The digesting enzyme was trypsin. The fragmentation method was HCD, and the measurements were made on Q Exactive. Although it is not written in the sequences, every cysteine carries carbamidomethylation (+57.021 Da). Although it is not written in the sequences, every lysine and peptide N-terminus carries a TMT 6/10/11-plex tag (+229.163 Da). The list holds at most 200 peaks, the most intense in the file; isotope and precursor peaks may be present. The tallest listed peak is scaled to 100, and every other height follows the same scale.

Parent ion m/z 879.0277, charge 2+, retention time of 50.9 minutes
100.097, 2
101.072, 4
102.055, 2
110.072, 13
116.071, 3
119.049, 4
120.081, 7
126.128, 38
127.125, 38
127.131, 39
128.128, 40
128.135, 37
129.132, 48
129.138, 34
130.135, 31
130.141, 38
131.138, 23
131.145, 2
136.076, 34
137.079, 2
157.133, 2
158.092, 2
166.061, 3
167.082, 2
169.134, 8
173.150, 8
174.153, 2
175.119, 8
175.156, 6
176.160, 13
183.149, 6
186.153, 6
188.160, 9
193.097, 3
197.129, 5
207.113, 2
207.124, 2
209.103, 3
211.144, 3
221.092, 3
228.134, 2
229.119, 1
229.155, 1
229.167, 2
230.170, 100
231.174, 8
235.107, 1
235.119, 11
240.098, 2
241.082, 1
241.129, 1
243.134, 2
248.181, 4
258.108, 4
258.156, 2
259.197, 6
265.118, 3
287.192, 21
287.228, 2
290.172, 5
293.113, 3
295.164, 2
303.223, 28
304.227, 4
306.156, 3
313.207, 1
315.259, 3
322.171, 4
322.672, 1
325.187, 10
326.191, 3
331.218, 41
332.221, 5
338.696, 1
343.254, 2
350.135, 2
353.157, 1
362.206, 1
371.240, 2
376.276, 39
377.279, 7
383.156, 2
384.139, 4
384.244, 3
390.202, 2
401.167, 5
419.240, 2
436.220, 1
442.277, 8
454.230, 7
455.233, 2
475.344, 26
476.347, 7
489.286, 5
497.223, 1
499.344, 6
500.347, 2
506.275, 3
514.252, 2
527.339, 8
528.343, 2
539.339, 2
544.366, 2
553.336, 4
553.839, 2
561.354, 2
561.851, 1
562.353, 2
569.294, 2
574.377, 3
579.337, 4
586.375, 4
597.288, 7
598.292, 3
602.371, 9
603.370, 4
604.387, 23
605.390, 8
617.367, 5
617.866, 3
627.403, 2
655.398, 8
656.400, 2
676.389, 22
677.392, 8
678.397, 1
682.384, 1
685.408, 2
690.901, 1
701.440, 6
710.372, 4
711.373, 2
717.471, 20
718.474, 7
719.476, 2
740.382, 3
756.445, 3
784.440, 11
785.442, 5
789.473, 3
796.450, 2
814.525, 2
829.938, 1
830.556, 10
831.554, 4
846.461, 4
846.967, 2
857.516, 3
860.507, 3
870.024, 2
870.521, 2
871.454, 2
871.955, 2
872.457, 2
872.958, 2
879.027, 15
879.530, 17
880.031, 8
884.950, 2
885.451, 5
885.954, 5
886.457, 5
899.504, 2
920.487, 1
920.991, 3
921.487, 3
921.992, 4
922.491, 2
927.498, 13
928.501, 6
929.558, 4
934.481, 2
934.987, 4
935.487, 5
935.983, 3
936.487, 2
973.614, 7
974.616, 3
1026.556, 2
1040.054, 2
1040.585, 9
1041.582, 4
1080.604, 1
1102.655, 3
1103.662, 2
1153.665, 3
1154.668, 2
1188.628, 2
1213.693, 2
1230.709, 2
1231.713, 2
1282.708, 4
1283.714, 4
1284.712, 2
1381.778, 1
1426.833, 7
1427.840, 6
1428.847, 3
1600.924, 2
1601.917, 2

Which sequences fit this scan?
TPVQEE[Methyl]IIEVK, fairly confident, 90%

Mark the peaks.
101.072 imm. Q
102.055 imm. E
126.128 reporter
127.125 reporter
127.131 reporter
128.128 reporter
128.135 reporter
129.132 reporter
129.138 reporter
130.135 reporter
130.141 reporter
131.138 reporter
131.145 reporter
230.170 cleaved tag
231.174 cleaved tag 13C
303.223 a1
304.227 a1 13C
325.187 internal PVQ
326.191 internal PVQ 13C
331.218 b1
332.221 b1 13C
376.276 y1
377.279 y1 13C
383.156 internal QEE[Methyl]-H2O
401.167 internal QEE[Methyl]
454.230 internal PVQE
455.233 internal PVQE 13C
475.344 y2
476.347 y2 13C
499.344 a3
500.347 a3 13C
514.252 internal QEE[Methyl]I
527.339 b3
528.343 b3 13C
586.375 y3-H2O
597.288 internal PVQEE[Methyl]
598.292 internal PVQEE[Methyl] 13C
604.387 y3
605.390 y3 13C
627.403 a4
655.398 b4
656.400 b4 13C
710.372 internal PVQEE[Methyl]I
711.373 internal PVQEE[Methyl]I 13C
717.471 y4
718.474 y4 13C
719.476 y4 13C2
756.445 a5
784.440 b5
785.442 b5 13C
830.556 y5
831.554 y5 13C
870.024 parent-H2O^2
870.521 parent-NH3^2
879.027 parent^2
879.530 parent^2 13C
880.031 parent^2 13C2
899.504 a6
927.498 b6
928.501 b6 13C
973.614 y6
974.616 y6 13C
1040.585 b7
1041.582 b7 13C
1102.655 y7
1103.662 y7 13C
1153.665 b8
1154.668 b8 13C
1213.693 y8-NH3
1230.709 y8
1231.713 y8 13C
1282.708 b9
1283.714 b9 13C
1284.712 b9 13C2
1381.778 b10
1426.833 y10
1427.840 y10 13C
1428.847 y10 13C2

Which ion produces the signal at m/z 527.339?
The signal at m/z 527.339 corresponds to b3, namely the first 3 residues (TPV), charge 1+.

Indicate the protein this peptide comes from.
Titin (Ttn, A2ASS6), residues 10107 to 10117.